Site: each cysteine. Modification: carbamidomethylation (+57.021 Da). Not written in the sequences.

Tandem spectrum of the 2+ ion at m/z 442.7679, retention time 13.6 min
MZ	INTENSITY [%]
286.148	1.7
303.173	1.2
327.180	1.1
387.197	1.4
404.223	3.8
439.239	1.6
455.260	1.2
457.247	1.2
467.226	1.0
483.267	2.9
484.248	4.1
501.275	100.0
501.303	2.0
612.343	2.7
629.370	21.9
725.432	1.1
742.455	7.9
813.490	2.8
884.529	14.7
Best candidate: AALKPTGAR, probability 99%
Formula: C38H69N13O11
Precursor mass error: -3.1 ppm
Share of listed intensity explained: 95%
Protein: 2,3-bisphosphoglycerate-dependent phosphoglycerate mutase (gpmA, B8GYN6)
Measured neutral mass: 883.521 Da
Stretches of unproven order: G7-R9
Assignments: y3+ +GAR (303.17) | y4+ +T (404.22) | y5+ +P (501.28) | y6+ +K (629.37) | y7+ +L (742.46) | y8+ +A (813.49) | y3-NH3+ (286.15) | y4-NH3+ (387.20) | y5-H2O+ (483.27) | y5-NH3+ (484.25) | y6-NH3+ (612.34) | y7-NH3+ (725.43) | prec+ (884.53)

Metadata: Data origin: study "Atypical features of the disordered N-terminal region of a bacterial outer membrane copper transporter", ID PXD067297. The sample was prepared from Caulobacter vibrioides NA1000. Sample details: strain: NA1000; medium: PYE. Proteolysis was carried out with trypsin. Analysis was carried out on timsTOF Pro.